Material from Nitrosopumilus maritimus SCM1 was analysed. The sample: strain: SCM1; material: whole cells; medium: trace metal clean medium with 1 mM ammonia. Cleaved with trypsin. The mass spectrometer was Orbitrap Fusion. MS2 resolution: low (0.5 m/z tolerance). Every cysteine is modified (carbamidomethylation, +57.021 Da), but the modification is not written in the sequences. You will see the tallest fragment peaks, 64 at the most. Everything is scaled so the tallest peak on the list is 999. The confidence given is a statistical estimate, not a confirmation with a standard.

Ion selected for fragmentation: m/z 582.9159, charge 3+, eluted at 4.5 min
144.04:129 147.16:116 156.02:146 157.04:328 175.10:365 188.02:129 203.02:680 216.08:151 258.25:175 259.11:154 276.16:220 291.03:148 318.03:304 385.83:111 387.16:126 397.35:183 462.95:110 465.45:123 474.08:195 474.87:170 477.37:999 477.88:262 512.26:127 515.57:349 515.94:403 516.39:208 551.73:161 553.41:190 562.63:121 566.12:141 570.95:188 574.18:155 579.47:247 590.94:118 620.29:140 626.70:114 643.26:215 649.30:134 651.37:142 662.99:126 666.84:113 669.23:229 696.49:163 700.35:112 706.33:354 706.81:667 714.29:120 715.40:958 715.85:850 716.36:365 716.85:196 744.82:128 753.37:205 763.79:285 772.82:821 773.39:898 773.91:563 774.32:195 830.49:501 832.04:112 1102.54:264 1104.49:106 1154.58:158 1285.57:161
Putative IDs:
1. SDDPTEHSEESKEEK	0.99
Elemental formula: C69H107N19O34
Error: +1.8 ppm
Intensity explained: 40%
Matched peaks: y1 (147.16); y2 (276.16); y5 (620.29); y9 (1102.54); y9^2+ (551.73); y11^2+ (666.84); y12^2+ (715.40); y12^3+ (477.37); y13^2+ (772.82); y13^3+ (515.94); y14^2+ (830.49); b2 (203.02); b3 (318.03); y12-18^2+ (706.33); y13-18^2+ (763.79); b12-18^2+ (662.99); a2 (175.10); y3-18 or a4 (387.16)